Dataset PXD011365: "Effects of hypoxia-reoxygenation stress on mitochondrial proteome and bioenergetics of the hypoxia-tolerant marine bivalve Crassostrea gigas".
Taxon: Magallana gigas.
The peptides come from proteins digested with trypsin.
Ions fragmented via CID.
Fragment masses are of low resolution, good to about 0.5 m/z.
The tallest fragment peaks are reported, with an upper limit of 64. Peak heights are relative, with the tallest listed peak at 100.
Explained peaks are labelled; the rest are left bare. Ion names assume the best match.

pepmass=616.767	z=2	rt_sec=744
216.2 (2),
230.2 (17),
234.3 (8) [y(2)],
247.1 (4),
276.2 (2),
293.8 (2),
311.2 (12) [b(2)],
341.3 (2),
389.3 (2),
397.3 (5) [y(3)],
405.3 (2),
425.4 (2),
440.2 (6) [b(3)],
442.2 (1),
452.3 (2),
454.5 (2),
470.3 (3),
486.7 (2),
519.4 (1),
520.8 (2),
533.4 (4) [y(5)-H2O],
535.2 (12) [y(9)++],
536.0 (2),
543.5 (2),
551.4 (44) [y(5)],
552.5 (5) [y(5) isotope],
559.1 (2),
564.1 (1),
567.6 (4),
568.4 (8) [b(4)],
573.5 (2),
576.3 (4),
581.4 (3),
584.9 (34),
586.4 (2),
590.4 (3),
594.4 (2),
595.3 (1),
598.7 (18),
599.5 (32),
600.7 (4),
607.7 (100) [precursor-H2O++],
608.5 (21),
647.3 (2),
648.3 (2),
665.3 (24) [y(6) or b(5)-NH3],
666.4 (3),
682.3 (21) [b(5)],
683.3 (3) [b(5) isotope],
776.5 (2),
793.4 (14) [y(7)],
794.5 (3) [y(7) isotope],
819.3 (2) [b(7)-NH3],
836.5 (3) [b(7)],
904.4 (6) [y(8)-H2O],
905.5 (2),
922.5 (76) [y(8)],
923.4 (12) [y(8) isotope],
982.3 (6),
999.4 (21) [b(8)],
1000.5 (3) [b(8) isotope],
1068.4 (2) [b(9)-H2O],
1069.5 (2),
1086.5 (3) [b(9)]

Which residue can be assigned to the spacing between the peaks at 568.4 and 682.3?
The interval measures 113.9 and matches asparagine (N), residue mass 114.0.

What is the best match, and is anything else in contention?
* YM[+15.9949]EQNPGYSK 99%

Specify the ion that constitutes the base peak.
The peak at m/z 607.7 is precursor-H2O++: the whole peptide after loss of water.